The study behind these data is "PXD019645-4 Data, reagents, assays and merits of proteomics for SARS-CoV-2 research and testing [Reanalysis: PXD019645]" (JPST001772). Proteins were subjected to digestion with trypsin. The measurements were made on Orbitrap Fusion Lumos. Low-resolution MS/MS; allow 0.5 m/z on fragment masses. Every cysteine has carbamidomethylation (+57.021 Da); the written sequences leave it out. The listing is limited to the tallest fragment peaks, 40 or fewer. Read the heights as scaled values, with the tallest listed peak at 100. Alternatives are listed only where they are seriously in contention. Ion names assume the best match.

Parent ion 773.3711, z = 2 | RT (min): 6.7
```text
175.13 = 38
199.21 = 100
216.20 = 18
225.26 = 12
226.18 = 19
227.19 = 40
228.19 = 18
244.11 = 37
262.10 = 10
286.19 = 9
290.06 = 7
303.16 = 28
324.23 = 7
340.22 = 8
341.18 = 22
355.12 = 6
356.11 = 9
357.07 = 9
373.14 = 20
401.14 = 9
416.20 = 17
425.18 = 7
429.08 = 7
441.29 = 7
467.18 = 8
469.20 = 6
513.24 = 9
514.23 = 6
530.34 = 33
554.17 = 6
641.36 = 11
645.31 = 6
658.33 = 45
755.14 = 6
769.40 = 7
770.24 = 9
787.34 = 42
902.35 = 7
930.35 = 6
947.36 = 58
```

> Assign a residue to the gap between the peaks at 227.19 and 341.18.
For a gap of 113.99, the match is asparagine (N), with residue mass 114.04.

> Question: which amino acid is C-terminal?
The residue is arginine (R).

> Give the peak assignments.
y1 +R 175.13, y2 +Q 303.16, y3 +L 416.20, y4 +N 530.34, y5 +Q 658.33, y6 +E 787.34, y7 +C 947.36, b2 +LL 227.19, b3 +N 341.18, y2-17 286.19, y4-17 513.24, y5-17 641.36, y6-18 769.40, y7-17 930.35, b3-17 324.23, a2 199.21

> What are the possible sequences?
1. LLNEECEQNLQR, probability 0.99

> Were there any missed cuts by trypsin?
Missed sites: 0.

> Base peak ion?
m/z 199.21 is due to a2, that is, the first 2 residues (LL), charge 1+, minus CO.

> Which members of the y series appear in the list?
y1, y2, y3, y4, y5, y6 and y7.